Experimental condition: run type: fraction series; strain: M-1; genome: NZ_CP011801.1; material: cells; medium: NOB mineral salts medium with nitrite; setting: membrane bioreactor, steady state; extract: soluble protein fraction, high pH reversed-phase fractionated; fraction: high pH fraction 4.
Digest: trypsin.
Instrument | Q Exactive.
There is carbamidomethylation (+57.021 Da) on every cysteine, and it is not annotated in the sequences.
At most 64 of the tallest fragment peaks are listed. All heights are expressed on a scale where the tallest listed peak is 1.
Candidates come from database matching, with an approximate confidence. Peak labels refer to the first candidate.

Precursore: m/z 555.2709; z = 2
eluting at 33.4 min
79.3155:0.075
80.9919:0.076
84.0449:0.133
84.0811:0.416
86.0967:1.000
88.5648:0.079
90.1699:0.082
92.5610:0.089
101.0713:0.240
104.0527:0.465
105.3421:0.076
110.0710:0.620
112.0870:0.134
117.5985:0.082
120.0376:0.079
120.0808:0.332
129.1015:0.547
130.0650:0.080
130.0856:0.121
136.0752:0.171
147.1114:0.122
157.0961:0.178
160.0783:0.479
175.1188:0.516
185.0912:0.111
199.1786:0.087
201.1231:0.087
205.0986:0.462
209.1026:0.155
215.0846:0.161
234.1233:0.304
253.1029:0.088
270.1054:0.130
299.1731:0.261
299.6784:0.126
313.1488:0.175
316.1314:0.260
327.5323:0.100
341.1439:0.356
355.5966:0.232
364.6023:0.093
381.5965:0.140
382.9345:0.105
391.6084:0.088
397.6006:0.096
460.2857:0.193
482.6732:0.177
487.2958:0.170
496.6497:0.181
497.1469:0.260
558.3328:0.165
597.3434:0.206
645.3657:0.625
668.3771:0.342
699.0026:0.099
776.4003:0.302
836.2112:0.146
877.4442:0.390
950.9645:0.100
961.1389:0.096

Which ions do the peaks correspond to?
84.0449	imm(Q-NH3)
86.0967	imm(L/I)
101.0713	imm(Q)
104.0527	imm(M)
112.0870	imm(R-NH3)
175.1188	y1
205.0986	a2
215.0846	b2-H2O
316.1314	b3-H2O
487.2958	y4
558.3328	y5
645.3657	y6
776.4003	y7
877.4442	y8

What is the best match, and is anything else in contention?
{"MTTMSAAQLR": "near certain, 99%"}

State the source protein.
General secretion pathway protein C (NITMOv2_2104, A0A0K2GC34), residues 1 to 10.

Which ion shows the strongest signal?
That peak, m/z 86.0967, is imm(L/I): the immonium ion of leucine or isoleucine.